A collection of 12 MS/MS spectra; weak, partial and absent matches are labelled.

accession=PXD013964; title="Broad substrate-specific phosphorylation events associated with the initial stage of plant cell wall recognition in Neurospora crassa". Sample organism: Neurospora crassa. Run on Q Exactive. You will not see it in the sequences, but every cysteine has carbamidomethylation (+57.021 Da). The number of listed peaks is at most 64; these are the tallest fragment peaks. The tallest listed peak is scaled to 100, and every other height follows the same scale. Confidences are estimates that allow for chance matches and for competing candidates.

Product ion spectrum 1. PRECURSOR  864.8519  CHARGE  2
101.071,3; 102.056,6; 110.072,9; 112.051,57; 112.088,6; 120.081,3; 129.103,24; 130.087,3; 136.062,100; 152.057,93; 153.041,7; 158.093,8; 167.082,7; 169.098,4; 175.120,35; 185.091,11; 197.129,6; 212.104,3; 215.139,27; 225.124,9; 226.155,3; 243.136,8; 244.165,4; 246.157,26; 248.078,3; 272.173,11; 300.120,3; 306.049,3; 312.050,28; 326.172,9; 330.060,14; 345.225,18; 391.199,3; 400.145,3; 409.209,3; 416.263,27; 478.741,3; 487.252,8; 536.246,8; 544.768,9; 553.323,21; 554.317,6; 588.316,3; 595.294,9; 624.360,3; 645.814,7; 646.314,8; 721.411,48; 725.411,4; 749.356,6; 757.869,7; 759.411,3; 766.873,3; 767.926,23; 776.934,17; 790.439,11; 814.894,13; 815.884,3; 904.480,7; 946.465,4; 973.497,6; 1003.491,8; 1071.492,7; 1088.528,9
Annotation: 175.120 y1 +R, 246.157 y2 +A, 345.225 y3 +V, 416.263 y4 +A, 553.323 y5 +H, 624.360 y6 +A, 721.411 y7 +P, 243.136 b2 +EL, 158.093 y1-17, 790.439 y8-98, 904.480 y9-98, 536.246 y10-98^2+, 225.124 b2-18, 326.172 b3-18, 102.056 a1, 215.139 a2, 110.072 imm H, 112.088 imm R-17, 554.317 y5 M+1
Candidate: ELTTDS(+79.97)NS(+79.97)PAHAVAR
Posterior probability: 85%
Next best: ELTT(+79.97)DSNS(+79.97)PAHAVAR (confidence 5%)
Positional isomers that this scan does not fully resolve.
Measured neutral mass: 1727.689 Da

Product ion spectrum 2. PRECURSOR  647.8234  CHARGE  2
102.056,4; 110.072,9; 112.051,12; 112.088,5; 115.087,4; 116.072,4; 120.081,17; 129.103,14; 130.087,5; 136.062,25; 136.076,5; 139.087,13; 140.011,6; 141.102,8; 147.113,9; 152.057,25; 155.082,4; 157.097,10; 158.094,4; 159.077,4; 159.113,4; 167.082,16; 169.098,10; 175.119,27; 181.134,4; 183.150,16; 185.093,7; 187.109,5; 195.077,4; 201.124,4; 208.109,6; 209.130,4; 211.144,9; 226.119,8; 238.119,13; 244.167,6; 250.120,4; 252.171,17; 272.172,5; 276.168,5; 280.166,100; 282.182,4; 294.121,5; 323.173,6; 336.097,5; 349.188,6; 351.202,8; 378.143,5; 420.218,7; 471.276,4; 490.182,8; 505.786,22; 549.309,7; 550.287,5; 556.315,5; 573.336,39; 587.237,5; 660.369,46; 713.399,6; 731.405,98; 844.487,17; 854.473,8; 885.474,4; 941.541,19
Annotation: 175.119 y1 +R, 276.168 y2 +T, 573.336 y5 +PSL, 660.369 y6 +S, 731.405 y7 +A, 844.487 y8 +L, 941.541 y9 +P, 471.276 y9^2+, 187.109 b2 +VS, 158.094 y1-17, 556.315 y5-17, 713.399 y7-18, 505.786 y10-98^2+, 549.309 y11-98^2+, 169.098 b2-18, 336.097 b3-18, 159.113 a2, 157.097 int. SP-28, 159.077 int. AS, 167.082 int. SP-18, 183.150 int. PL-28, 185.093 int. SP, 201.124 int. SL, 211.144 int. PL, 282.182 int. PLA, 378.143 int. S(+79.97)PL, 112.088 imm R-17
Candidate: VSS(+79.97)PLASPSLTR
Posterior probability: 98%
Measured neutral mass: 1293.632 Da

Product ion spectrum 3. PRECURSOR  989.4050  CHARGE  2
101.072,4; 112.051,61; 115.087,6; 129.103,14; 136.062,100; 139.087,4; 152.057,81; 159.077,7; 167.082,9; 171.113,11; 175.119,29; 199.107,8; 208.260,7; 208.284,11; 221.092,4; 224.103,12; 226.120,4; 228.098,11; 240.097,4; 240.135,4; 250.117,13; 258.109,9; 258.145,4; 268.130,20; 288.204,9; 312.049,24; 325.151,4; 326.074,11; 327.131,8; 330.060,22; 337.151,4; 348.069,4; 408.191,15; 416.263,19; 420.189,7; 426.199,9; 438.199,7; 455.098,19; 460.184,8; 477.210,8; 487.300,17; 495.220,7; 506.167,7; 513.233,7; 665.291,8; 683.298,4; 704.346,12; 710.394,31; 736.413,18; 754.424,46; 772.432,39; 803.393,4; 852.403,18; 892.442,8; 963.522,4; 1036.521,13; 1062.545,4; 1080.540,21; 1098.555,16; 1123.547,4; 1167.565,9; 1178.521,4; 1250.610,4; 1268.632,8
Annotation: none
Candidate: unknown
Measured neutral mass: 1976.795 Da

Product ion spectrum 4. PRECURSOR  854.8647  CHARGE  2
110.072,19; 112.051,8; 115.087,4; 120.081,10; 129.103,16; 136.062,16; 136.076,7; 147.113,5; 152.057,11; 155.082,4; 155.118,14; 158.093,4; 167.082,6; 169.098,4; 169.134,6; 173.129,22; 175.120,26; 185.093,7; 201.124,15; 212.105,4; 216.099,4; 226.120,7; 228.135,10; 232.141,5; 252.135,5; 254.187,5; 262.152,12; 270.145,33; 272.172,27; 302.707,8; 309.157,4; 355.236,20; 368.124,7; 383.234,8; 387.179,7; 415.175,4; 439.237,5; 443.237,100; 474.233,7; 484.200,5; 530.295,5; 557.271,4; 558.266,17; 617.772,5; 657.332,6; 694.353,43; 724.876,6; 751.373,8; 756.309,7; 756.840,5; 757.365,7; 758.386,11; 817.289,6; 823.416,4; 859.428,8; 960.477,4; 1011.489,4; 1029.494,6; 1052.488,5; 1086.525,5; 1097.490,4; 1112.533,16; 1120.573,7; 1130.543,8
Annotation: 175.120 y1 +R, 232.141 y2 +G, 443.237 y4 +PN, 558.266 y5 +D, 657.332 y6 +V, 758.386 y7 +T, 859.428 y8 +T, 960.477 y9 +T, 201.124 b2 +TV, 368.124 b3 +S(+79.97), 158.093 y1-17, 1029.494 y10-98, 1130.543 y11-98, 270.145 b3-98, 383.234 b4-98, 173.129 a2, 212.105 int. PN
Candidate: TVS(+79.97)ITS(+79.97)TTTVDPNGR
Posterior probability: 85%
Next best: TVS(+79.97)IT(+79.97)STTTVDPNGR (confidence 10%)
Positional isomers that this scan does not fully resolve.
Measured neutral mass: 1707.715 Da

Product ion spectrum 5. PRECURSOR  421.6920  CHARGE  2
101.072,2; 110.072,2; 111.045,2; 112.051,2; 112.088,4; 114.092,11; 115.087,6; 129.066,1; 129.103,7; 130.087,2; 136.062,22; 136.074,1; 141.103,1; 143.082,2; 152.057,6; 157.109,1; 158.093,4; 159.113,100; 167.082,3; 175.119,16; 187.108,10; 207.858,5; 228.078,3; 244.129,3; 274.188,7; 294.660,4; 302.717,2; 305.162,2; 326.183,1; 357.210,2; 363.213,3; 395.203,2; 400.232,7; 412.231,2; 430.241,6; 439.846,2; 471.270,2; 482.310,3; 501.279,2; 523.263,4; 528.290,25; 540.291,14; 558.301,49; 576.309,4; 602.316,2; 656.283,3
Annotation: 175.119 y1 +R, 274.188 y2 +V, 656.283 y6, 187.108 b2 +SV, 244.129 b3 +G, 157.109 y1-18, 158.093 y1-17, 430.241 y4-98, 501.279 y5-98, 558.301 y6-98, 159.113 a2, 101.072 int. GA-28, 129.066 int. GA, 112.088 imm R-17
Candidate: SVGAS(+79.97)SVR
Posterior probability: 65%
Next best: SVGASS(+79.97)VR (confidence 35%)
Positional isomers that this scan does not fully resolve.
Measured neutral mass: 841.369 Da

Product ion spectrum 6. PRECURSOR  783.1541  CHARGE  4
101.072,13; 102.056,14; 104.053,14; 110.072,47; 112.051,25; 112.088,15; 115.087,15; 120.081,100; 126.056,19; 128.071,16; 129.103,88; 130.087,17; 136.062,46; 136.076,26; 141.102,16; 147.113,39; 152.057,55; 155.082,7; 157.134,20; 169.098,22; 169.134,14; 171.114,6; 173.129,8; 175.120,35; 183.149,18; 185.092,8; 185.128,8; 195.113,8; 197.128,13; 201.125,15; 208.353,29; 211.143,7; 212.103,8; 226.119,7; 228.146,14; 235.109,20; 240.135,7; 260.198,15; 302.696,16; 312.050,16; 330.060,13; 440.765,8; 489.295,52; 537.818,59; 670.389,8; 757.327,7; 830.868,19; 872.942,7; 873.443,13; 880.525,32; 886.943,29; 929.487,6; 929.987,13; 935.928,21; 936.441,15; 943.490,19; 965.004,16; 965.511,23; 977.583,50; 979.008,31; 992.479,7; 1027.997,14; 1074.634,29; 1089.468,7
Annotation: none
Candidate: unidentified
Measured neutral mass: 3128.587 Da

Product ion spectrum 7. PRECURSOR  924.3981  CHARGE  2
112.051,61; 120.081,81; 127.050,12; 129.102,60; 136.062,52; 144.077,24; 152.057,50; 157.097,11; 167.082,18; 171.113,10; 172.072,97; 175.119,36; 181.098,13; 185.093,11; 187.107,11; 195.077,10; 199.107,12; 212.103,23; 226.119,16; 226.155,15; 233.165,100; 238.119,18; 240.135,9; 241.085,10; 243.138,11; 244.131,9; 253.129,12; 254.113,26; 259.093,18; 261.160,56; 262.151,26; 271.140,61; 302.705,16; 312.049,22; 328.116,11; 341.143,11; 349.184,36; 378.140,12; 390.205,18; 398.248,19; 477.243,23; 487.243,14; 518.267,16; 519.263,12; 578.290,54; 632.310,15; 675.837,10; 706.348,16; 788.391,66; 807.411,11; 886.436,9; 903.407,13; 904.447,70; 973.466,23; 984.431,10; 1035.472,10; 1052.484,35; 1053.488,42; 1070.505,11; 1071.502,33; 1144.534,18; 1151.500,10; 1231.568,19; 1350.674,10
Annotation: 175.119 y1 +R, 262.151 y2 +S, 349.184 y3 +S, 477.243 y4 +Q, 578.290 y5 +T, 706.348 y6 +Q, 807.411 y7 +T, 904.447 y8 +P, 261.160 b2 +FL, 390.205 b3 +E, 886.436 y8-18, 973.466 y9-98, 487.243 y9-98^2+, 1144.534 y11-98, 1231.568 y12-98, 233.165 a2, 120.081 imm F
Candidate: FLEESGNS(+79.97)PTQTQSSR
Posterior probability: 99%
Measured neutral mass: 1846.782 Da

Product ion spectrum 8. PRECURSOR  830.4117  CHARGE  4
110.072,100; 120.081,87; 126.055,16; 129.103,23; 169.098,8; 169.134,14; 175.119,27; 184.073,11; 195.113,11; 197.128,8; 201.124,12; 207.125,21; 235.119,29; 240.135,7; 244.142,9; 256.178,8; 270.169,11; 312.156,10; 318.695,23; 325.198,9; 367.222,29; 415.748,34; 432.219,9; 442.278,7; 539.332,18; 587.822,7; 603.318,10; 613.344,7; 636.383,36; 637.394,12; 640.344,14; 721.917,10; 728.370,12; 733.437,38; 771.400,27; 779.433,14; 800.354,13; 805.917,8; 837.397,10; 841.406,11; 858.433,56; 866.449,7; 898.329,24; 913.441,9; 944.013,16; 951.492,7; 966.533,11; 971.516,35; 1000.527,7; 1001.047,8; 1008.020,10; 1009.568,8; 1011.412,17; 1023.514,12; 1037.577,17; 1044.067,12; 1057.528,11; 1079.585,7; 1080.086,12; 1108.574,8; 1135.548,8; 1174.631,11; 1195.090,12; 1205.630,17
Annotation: none
Candidate: not identified
Measured neutral mass: 3317.618 Da

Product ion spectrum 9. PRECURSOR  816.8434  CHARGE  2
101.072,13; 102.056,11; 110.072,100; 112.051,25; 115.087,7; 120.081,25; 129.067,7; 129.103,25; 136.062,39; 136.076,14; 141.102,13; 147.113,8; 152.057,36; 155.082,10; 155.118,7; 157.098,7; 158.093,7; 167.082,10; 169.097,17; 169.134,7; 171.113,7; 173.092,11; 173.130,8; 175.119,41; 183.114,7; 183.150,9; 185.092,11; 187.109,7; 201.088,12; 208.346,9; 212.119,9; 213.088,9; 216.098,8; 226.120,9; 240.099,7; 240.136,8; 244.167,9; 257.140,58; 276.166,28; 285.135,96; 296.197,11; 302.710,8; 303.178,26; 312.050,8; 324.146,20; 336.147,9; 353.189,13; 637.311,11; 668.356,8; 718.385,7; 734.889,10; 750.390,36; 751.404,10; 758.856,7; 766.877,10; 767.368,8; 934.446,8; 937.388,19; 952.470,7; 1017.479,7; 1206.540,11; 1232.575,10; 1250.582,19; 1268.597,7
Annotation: 175.119 y1 +R, 303.178 y2 +Q, 637.311 y5 +GNY, 750.390 y6 +L, 285.135 b2 +HF, 158.093 y1-17, 934.446 y8-18, 1250.582 y11-98, 257.140 a2, 171.113 int. LG, 101.072 imm Q, 110.072 imm H, 120.081 imm F, 136.076 imm Y, 751.404 y6 M+1
Candidate: HFS(+79.97)QTSDLGNYQR
Posterior probability: 45%
Next best: HFSQT(+79.97)SDLGNYQR (confidence 30%); HFSQTS(+79.97)DLGNYQR (confidence 25%)
Positional isomers that this scan does not fully resolve.
Measured neutral mass: 1631.672 Da

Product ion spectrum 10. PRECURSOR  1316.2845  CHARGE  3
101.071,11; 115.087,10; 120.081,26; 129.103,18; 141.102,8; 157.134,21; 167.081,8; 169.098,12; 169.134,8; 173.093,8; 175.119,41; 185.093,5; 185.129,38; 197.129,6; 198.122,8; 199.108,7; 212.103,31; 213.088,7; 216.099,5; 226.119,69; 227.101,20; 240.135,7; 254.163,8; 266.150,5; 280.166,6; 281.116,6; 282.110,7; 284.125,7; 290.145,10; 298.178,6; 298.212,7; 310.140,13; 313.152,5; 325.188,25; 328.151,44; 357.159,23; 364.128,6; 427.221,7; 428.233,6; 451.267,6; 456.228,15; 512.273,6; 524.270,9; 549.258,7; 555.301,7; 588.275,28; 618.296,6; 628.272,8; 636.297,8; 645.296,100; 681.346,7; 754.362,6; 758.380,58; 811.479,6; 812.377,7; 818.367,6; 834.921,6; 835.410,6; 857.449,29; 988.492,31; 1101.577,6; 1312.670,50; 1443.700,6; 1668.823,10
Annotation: none
Candidate: unidentified
Measured neutral mass: 3945.832 Da

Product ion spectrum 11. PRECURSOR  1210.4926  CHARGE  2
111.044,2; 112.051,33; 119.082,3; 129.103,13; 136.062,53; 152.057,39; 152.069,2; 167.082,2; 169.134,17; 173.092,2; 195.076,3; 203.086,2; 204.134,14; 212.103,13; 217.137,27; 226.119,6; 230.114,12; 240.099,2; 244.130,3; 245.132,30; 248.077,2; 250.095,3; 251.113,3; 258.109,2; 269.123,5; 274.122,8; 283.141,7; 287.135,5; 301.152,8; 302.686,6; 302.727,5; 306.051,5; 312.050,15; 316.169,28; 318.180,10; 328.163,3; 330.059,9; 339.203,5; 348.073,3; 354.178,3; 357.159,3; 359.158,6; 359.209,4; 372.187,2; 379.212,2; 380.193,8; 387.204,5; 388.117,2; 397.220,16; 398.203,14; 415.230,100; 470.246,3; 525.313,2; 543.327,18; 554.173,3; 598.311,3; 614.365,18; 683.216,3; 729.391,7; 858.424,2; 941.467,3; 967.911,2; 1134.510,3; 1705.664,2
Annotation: none
Candidate: no reliable match
Measured neutral mass: 2418.971 Da

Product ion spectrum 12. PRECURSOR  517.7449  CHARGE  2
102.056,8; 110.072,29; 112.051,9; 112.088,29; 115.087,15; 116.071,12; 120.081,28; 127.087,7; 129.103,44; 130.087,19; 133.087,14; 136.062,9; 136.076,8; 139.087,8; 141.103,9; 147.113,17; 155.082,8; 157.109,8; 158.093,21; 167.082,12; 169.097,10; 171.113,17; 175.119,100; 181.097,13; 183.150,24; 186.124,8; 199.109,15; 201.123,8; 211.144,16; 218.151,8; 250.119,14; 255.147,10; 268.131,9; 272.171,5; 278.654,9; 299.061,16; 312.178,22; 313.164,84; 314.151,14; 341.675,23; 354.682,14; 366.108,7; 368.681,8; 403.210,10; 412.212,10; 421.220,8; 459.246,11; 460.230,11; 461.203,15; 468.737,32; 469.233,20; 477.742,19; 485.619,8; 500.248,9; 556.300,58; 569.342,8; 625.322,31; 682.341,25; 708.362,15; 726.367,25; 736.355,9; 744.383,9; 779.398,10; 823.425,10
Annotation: 175.119 y1 +R, 312.178 y2 +H, 459.246 y3 +F, 556.300 y4 +P, 278.654 y4^2+, 461.203 y7^2+ +PTS(+79.97), 211.144 b2 +LP, 157.109 y1-18, 158.093 y1-17, 313.164 y5-98^2+, 726.367 y6-98, 823.425 y7-98, 412.212 y7-98^2+, 183.150 a2, 171.113 int. PT-28, 181.097 int. PT-18, 199.109 int. PT, 366.108 int. PTS(+79.97), 110.072 imm H, 112.088 imm R-17, 120.081 imm F
Candidate: LPTS(+79.97)PFHR
Posterior probability: 99%
Measured neutral mass: 1033.475 Da